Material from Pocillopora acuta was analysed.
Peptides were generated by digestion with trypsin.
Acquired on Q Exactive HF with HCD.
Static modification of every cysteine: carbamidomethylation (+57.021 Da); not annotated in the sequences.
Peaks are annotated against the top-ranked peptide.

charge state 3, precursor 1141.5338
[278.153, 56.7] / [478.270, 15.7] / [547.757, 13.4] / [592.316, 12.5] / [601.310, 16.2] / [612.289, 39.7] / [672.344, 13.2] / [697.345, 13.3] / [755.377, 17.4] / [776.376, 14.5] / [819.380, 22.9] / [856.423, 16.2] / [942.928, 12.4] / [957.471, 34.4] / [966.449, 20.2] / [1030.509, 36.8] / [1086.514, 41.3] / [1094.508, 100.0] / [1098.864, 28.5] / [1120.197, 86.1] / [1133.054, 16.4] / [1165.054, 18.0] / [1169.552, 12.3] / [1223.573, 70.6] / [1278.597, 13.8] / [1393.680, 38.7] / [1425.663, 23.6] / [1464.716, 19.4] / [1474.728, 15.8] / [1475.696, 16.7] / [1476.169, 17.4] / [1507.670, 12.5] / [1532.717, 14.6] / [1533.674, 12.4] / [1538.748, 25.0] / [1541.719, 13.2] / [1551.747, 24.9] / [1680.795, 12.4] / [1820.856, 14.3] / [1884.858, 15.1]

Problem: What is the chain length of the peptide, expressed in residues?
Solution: 30 amino acid residues.

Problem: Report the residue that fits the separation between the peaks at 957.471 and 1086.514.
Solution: For a gap of 129.043, the match is glutamate (E), with residue mass 129.043.

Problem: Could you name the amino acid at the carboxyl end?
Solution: K, lysine.

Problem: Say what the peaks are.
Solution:
  278.153 y2
  478.270 y4
  592.316 y5
  755.377 y6
  856.423 y7
  957.471 y8
  1086.514 y9
  1223.573 y10
  612.289 y10^2+
  1393.680 y12
  697.345 y12^2+
  1464.716 y13
  1551.747 y14
  776.376 y14^2+
  1680.795 y15
  1884.858 y17
  942.928 y17^2+
  1165.054 y21^2+
  1476.169 y26^2+
  601.310 b5
  672.344 b6
  819.380 b7
  966.449 b8
  1094.508 b9
  547.757 b9^2+
  1278.597 b11
  1425.663 b12
  1538.748 b13
  1820.856 y17-CH4SO
  1133.054 y21-CH4SO^2+
  1030.509 b9-CH4SO
  1507.670 b27-H2O^2+
  1120.197 parent-CH4SO^3+

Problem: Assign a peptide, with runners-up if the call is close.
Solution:
  FRAPEAM(+15.99)FQPSFLGM(+15.99)ESAGIHETTYNSIMK (99%)

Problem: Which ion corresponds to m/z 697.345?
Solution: At m/z 697.345 the ion is y12^2+, which denotes the last 12 residues (GIHETTYNSIMK), charge 2+.

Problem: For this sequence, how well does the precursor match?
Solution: The m/z calculates to 1141.5333, so the error is +0.4 ppm.

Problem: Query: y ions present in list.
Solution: y2, y4, y5, y6, y7, y8, y9, y10, y12, y13, y14, y15, y17, y21 and y26.